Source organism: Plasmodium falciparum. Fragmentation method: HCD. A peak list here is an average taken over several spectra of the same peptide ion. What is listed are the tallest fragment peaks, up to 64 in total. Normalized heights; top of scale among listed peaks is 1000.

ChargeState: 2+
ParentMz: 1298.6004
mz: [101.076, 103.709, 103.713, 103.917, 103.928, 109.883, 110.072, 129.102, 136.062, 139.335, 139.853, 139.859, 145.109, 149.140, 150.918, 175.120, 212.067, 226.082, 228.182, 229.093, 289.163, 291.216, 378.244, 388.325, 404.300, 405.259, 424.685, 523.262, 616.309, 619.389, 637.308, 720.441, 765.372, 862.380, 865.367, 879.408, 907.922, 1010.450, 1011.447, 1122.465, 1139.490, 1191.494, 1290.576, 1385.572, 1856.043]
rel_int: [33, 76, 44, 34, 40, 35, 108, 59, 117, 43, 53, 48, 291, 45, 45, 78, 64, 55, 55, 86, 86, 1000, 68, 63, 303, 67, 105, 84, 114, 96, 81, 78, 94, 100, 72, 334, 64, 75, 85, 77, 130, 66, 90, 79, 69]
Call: (itraq4)-YTNNQNMEHNENNETTNIK(itraq4)
Est. probability: 0.99
Alternatives: none close
Modifications: an iTRAQ 4-plex tag on the N-terminus and an iTRAQ 4-plex tag on K19
Chemical formula: C100[13C]6H166N32[15N]2O40S
Matched intensity: 65%
Cleavages seen: 10 of 18
Marked peaks: 110.072: H immonium; 145.109: intact tag; 229.093: NN internal; 291.216: y1; 404.300: y2; 523.262: b3; 619.389: y4; 637.308: b4; 720.441: y5; 765.372: b5; 862.380: b6-NH3; 865.367: b13-H2O 2+; 879.408: b6; 907.922: y14-NH3 2+; 1010.450: b7; 1011.447: b7 M+1; 1122.465: b8-NH3; 1139.490: b8